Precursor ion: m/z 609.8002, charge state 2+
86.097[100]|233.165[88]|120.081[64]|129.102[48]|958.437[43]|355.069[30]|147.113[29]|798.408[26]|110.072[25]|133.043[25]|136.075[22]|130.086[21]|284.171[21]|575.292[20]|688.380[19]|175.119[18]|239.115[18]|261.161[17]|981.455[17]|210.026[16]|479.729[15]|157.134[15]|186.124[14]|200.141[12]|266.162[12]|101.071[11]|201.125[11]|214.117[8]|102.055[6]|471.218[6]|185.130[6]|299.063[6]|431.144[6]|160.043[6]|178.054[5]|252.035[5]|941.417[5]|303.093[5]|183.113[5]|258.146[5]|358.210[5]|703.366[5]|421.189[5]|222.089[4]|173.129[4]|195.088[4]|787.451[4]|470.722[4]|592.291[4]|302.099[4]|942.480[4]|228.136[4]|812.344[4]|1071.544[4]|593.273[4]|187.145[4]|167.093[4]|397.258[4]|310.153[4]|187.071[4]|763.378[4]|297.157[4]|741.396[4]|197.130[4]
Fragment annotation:
ion	m/z
imm. L/I	86.097
imm. Q	101.071
imm. H	110.072
imm. F	120.081
y1-H2O	129.102
y1-NH3	130.086
imm. C(cam)	133.043
y1	147.113
a2	233.165
b2	261.161
y2-H2O	266.162
y2	284.171
y3	397.258
b3	421.189
y8-H2O++	470.722
y8-NH3++	471.218
y8++	479.729
y6	741.396
y7	798.408
y8-NH3	941.417
y8	958.437
y9	1071.544
Possible identities:
1) FIC(cam)GTQDLHK - 0.65
2) FIC(cam)GTQDIHK - 0.30
These differ only by I and L, which have the same mass.

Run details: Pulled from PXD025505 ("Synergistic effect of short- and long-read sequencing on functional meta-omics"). Conditions of this sample: organism: human gut metagenome; material: feces; clinical group: healthy; extract: protein fraction from sequential DNA/RNA/protein extraction, in-gel tryptic digest. The protease used was trypsin. Analysis was carried out on Q Exactive HF.